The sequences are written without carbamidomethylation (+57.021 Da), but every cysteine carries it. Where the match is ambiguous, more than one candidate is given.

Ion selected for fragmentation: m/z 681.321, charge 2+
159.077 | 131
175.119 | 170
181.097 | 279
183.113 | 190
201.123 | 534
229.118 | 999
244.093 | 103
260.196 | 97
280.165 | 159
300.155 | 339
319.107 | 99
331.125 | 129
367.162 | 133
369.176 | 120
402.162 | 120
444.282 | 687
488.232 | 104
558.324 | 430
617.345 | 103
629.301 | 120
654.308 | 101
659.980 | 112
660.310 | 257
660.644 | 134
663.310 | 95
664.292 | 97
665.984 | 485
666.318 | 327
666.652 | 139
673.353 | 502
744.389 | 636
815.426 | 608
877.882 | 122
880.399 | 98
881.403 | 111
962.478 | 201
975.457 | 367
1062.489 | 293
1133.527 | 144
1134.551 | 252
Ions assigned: b2 = 229.12 | y4 = 444.28 | y7 = 744.39 | y8 = 815.43 | a2 = 201.12 | y6 = 673.35 | y5 = 558.32 | y9 = 975.46 | b3 = 300.16 | y10 = 1062.49 | y11 = 1133.53 | int. AS = 159.08 | b4-18 = 369.18 | y9^2 = 488.23 | int. ASC = 319.11 | y2 = 260.20
Hits: {"LDASCAAN(deam)NPSLK": "95%", "LDASCAANN(deam)PSLK": "5%"}
Modifications: deamidation on N8
Calculated monoisotopic mass: 1360.6293 Da
Intensity explained: 60%
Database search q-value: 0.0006
Protein: Serine-protein kinase ATM (ATM, Q13315)
Species: Homo sapiens
Measured neutral mass: 1360.627 Da
Residues the ladder does not order: L1-D2, P10-S11, L12-K13

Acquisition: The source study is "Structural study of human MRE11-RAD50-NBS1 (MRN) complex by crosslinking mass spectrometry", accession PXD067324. Biological source: Homo sapiens. Recorded for this sample: material: purified recombinant MRN complex with ATM and DNA; strain: Expi293F (expression host); treatment: BS3 crosslinking with 80 bp dsDNA, ATP and ATM; extract: in-gel trypsin digest. The proteins had been digested by trypsin. MS used: Orbitrap Exploris 480. The peak lists were processed by MaxQuant, which moves fragments of known charge to their 1+ m/z.